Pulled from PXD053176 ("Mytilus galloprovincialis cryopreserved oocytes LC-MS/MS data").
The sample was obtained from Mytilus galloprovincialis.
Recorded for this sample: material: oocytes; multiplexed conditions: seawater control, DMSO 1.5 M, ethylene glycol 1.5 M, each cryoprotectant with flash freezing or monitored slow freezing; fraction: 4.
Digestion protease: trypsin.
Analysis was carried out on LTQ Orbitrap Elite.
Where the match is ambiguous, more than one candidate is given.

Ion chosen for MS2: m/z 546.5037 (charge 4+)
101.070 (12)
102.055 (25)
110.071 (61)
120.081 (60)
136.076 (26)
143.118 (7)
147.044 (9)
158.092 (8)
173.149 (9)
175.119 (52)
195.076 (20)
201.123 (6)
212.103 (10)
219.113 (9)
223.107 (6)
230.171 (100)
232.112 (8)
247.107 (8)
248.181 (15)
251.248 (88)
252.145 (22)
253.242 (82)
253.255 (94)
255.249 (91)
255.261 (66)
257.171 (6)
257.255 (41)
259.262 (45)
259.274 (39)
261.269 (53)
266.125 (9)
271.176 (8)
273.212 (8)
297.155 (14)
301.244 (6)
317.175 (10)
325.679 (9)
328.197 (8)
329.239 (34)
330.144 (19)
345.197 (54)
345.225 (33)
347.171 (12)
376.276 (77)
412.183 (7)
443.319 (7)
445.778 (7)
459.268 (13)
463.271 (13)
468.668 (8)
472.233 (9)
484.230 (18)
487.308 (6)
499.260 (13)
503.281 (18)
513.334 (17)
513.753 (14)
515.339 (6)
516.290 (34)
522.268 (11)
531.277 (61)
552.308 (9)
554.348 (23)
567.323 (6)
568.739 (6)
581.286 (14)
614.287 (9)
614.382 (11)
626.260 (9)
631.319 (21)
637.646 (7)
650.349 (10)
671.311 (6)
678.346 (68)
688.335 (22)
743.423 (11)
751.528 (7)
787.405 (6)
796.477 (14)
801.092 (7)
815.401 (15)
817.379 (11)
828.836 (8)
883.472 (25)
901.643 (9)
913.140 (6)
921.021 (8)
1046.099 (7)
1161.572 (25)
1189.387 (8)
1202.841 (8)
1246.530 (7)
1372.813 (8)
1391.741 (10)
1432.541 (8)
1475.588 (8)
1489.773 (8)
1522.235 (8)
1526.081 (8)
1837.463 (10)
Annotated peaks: 175.119 y1, 345.225 y3, 459.268 y4, 516.290 y5, 345.197 b1, 531.277 b2, 678.346 b3, 815.401 b4, 472.233 b5^2, 158.092 y1-NH3, 271.176 y2-NH3, 328.197 y3-NH3, 499.260 y5-NH3, 503.281 a2, 650.349 a3, 787.405 a4, 101.070 imm(Q), 102.055 imm(E), 110.071 imm(H), 120.081 imm(F), 136.076 imm(Y), 230.171 whole tag
Ranking:
- [TMT6plex]-DWFHQM[Oxidation]YNEGNGNGLR (prob. 99%)
Modifications: a TMT 6/10/11-plex tag on the N-terminus and oxidation on M6
Precursor error: +0.2 ppm
Cleavages seen: 9 of 15
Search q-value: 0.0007